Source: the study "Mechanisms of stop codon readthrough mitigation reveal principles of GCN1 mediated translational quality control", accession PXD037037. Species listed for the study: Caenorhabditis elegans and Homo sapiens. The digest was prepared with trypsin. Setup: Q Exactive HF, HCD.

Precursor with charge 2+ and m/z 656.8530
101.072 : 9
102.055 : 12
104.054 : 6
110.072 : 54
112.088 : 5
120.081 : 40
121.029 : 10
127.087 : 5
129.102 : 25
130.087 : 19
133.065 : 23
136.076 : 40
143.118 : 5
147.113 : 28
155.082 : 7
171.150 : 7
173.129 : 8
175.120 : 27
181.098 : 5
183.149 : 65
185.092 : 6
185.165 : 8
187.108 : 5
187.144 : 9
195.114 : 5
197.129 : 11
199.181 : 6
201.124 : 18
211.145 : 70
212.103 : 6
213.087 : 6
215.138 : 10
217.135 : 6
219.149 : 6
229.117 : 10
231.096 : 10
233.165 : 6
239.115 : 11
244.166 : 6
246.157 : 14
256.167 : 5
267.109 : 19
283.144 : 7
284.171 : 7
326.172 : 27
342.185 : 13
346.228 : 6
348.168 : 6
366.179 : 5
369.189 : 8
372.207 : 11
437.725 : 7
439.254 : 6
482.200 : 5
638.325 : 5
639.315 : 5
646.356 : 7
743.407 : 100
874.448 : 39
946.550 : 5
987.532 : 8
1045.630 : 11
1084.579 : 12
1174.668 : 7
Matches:
1) IDPIMPGTLEAR (0.99)
Molecular formula: C57H97N15O18S | Theoretical neutral mass: 1311.6857 Da | Mass error: +4.4 ppm | Backbone bonds with an ion: 7 of 11 | Protein: Zygote defective protein 9 (zyg-9, G5EEM5) | Protein's organism: Caenorhabditis elegans | Observed mass: 1311.691 Da | Stretches of unproven order: I1-D2, G7-E10
Interpreted peaks: 102.055 imm E | 104.054 imm M | 112.088 imm R-NH3 | 175.120 y1+ | 201.124 a2+ | 229.117 b2+ | 246.157 y2+ | 326.172 b3+ | 342.185 int. PIM | 372.207 y7++ | 437.725 y8++ | 439.254 b4+ | 646.356 y6+ | 743.407 y7+ | 874.448 y8+ | 987.532 y9+ | 1084.579 y10+